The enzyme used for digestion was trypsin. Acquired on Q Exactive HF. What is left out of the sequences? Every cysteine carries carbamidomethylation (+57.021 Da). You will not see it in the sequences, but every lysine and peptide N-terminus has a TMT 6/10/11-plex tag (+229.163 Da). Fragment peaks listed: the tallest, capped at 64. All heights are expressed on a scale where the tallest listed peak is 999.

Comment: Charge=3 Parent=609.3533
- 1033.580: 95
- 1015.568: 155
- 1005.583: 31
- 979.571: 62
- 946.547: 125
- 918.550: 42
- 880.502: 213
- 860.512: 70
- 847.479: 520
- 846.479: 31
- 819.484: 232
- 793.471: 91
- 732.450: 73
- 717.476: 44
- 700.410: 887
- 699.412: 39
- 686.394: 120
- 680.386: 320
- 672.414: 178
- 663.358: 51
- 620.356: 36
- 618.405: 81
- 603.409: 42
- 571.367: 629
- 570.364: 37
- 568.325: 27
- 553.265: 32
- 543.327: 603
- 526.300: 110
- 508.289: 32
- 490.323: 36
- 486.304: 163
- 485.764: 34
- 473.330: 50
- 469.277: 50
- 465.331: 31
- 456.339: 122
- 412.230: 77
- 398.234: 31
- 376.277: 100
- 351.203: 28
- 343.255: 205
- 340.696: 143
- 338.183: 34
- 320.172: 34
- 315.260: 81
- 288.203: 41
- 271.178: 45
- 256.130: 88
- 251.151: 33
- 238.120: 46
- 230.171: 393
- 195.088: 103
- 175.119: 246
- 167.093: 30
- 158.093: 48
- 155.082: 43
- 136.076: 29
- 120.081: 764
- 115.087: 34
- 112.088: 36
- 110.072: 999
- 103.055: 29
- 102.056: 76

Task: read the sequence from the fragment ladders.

The precursor has m/z 609.3533 and charge 3+, which gives a neutral mass of 1825.038 Da.

y series, reading in from the C-terminus, initial value water plus a proton (19.018):
y1 175.119: +156.101 = R
y2 288.203: +113.084 = L/I
y4 486.304: +198.101 = a gap, perhaps P + T
y5 543.327: +57.023 = G
y6 680.386: +137.059 = H
y7 793.471: +113.085 = L/I
y8 880.502: +87.031 = S
y9 979.571: +99.069 = V
Beyond the last y ion, up to the whole peptide (MH+): 846.47 = an unread stretch

b ladder, read from the N-terminal end, beginning with a proton (1.007):
b1 343.255: +342.248 = L/I with the terminal +229.16
b2 456.339: +113.084 = L/I
b3 571.367: +115.028 = D
b4 700.410: +129.043 = E
b5 847.479: +147.069 = F
b6 946.547: +99.068 = V
b7 1033.580: +87.033 = S

From these steps alone: LLDEFVSLHG{198.101}LR. Each L may be isoleucine.

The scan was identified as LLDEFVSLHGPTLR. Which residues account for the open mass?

Gap 198.101 -> PT (198.100)
The peptide's calculated mass is 1825.030 Da.

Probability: 99%
Assignments:
mz,ion
175.12,y1 +R
288.20,y2 +L
486.30,y4 +PT
543.33,y5 +G
680.39,y6 +H
340.70,y6++
793.47,y7 +L
880.50,y8 +S
979.57,y9 +V
343.26,b1 +L
456.34,b2 +L
571.37,b3 +D
700.41,b4 +E
847.48,b5 +F
946.55,b6 +V
1033.58,b7 +S
158.09,y1-NH3
271.18,y2-NH3
469.28,y4-NH3
526.30,y5-NH3
663.36,y6-NH3
1015.57,b7-H2O
315.26,a1
672.41,a4
819.48,a5
918.55,a6
1005.58,a7
155.08,internal-GP
167.09,internal-HG-CO
195.09,internal-HG
238.12,internal-GPT-H2O
251.15,internal-LH
256.13,internal-GPT
320.17,internal-SLH-H2O
338.18,internal-SLH
102.06,Imm-E
110.07,Imm-H
112.09,Imm-R-NH3
120.08,Imm-F
230.17,tag ion